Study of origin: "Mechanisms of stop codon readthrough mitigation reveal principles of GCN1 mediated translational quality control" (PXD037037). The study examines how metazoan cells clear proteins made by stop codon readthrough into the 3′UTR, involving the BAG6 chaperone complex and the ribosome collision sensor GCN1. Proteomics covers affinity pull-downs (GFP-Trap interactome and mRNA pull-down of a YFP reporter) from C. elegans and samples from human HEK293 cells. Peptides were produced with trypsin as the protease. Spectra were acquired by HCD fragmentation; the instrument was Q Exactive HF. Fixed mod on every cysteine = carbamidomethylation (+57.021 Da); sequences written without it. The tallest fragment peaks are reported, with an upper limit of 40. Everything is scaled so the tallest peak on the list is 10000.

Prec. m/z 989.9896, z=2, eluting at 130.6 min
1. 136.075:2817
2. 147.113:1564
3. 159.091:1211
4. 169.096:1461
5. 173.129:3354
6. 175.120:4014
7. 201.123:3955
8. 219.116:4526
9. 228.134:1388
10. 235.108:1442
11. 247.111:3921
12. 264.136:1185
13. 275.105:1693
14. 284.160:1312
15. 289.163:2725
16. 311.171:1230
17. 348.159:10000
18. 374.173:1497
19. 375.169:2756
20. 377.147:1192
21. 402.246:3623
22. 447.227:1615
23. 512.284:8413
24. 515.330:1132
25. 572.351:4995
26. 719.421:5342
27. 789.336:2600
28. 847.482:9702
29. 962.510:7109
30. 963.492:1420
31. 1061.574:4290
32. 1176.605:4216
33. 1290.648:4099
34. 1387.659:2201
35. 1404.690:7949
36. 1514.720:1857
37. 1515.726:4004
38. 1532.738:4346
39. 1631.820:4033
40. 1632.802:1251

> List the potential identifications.
TVM[Oxidation]VQNNDVDGAFGLLNR
P(correct): 99%

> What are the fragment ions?
173.129: a2; 175.120: y1; 201.123: b2; 219.116: internal VM[Oxidation]-CO; 228.134: internal VQ; 247.111: internal VM[Oxidation]; 284.160: b3-CH4SO; 289.163: y2; 348.159: b3; 375.169: internal M[Oxidation]VQ; 402.246: y3; 447.227: b4; 515.330: y4; 572.351: y5; 719.421: y6; 847.482: y8; 962.510: y9; 1061.574: y10; 1176.605: y11; 1290.648: y12; 1387.659: y13-NH3; 1404.690: y13; 1515.726: y14-NH3; 1532.738: y14; 1631.820: y15

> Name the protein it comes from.
Mitochondrial Ribosomal Protein, Small (mrps-21, Q9GYI2, Caenorhabditis elegans), residues 34 to 51.

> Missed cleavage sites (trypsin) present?
No, none.

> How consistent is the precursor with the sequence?
Calc. m/z 989.9862, error +3.4 ppm.